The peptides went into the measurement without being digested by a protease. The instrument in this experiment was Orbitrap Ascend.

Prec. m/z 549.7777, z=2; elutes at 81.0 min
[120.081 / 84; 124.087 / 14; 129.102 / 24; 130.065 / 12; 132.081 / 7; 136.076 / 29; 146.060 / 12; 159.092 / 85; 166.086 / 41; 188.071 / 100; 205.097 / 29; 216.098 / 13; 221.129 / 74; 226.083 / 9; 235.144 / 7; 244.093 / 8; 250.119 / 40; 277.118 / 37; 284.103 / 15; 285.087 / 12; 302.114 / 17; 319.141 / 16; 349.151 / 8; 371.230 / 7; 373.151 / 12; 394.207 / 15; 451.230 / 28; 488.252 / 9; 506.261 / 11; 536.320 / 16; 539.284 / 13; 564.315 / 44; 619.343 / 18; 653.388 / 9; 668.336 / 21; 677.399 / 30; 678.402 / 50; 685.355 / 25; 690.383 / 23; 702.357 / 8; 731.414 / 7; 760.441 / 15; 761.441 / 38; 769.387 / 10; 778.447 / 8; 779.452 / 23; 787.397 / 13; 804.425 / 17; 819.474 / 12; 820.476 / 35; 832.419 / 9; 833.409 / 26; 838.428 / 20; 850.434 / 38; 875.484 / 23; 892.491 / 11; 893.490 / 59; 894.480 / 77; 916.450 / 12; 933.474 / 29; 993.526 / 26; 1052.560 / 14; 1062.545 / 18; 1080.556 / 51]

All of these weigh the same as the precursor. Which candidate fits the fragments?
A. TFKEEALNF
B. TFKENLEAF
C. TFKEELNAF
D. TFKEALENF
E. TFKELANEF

E, which is TFKELANEF. Matches among the b and y ions: 4 for A, 4 for B, 4 for C, 5 for D and 7 for E.

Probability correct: 0.99
Fragment assignments: 120.081 immonium F; 221.129 a2; 166.086 y1; 850.434 y7; 277.118 y2-H2O; 933.474 b8; 833.409 y7-NH3; 690.383 b6; 619.343 b5; 804.425 b7; 394.207 b7-NH3++; 787.397 b7-NH3; 916.450 b8-NH3; 506.261 b4; 488.252 b4-H2O; 832.419 y7-H2O; 371.230 KEL internal